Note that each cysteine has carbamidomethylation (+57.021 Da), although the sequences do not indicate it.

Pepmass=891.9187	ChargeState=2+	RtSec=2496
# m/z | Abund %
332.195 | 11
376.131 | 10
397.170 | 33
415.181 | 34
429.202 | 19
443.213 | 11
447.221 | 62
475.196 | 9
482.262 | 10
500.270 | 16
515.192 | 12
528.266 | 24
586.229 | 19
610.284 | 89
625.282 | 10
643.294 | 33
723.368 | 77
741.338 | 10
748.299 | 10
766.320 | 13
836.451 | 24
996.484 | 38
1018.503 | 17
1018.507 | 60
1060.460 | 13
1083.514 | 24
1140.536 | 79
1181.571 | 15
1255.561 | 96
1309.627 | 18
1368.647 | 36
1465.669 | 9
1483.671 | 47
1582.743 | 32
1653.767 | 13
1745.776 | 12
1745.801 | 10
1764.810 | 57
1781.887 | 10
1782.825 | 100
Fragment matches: 332.195: y3; 447.221: y4; 610.284: y5; 723.368: y6; 836.451: y7; 996.484: y8; 1083.514: y9; 1140.536: y10; 1255.561: y11; 1368.647: y12; 1483.671: y13; 1582.743: y14; 1653.767: y15; 415.181: b4; 528.266: b5; 643.294: b6; 1060.460: b10; 1465.669: y13-H2O; 397.170: b4-H2O; 625.282: b6-H2O; 500.270: a5; 1782.825: prec; 443.213: VDLD internal
Top candidate: EAVDLDGSCILYDANK (prob. 99%)
Mods: only the fixed ones; Chemical formula: C75H119N19O29S; Matched intensity: 75%; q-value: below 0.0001; Precursor neutral mass: 1781.823 Da; Residues the ladder does not order: A14-K16
Probable co-eluting peptide: QSCVGAYPMECLQIK, charge 2, m/z 892.42; its peaks: 376.131: b3; 475.196: b4; 766.320: b7; 1018.507: y8; 1181.571: y9; 1309.627: y11

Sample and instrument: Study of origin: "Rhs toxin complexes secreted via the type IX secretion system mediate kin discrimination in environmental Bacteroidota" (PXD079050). The sample was prepared from Chryseobacterium nematophagum. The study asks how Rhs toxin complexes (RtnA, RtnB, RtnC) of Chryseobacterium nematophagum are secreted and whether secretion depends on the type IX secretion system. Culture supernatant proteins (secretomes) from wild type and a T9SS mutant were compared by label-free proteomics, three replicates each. The proteins were cleaved with trypsin. Mass spectrometer used: timsTOF HT.